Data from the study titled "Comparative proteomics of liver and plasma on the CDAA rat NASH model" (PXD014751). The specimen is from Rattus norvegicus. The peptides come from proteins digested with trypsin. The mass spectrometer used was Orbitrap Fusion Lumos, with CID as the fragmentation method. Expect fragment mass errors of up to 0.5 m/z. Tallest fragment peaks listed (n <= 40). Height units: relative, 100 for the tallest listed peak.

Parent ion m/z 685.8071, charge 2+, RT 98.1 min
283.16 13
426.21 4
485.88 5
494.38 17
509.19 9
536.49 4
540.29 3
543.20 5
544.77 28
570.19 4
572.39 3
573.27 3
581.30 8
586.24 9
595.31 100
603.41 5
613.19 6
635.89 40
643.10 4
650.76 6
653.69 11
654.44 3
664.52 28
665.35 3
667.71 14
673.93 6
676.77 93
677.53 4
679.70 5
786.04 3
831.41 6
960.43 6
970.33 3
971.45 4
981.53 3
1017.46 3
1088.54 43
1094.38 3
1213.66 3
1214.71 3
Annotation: y2 +TY 283.16, y5 +EGA 540.29, y9 981.53, b5 831.41, b6 +E 960.43, b7 +G 1017.46, b8 +A 1088.54, prec-H2O²⁺ 676.77
What it could be:
* [+229.1629]-C[+57.0215]PQSEEGATY (prob. 99%)
Modified residues: a TMT 6/10/11-plex tag on the N-terminus and carbamidomethylation on C1
Formula: C54[13C]4H88N13[15N]O22S
Precursor error: -1.9 ppm
Matched intensity: 32%
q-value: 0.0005
Precursor neutral mass: 1369.600 Da
Stretches of unproven order: P2-E5, T9-Y10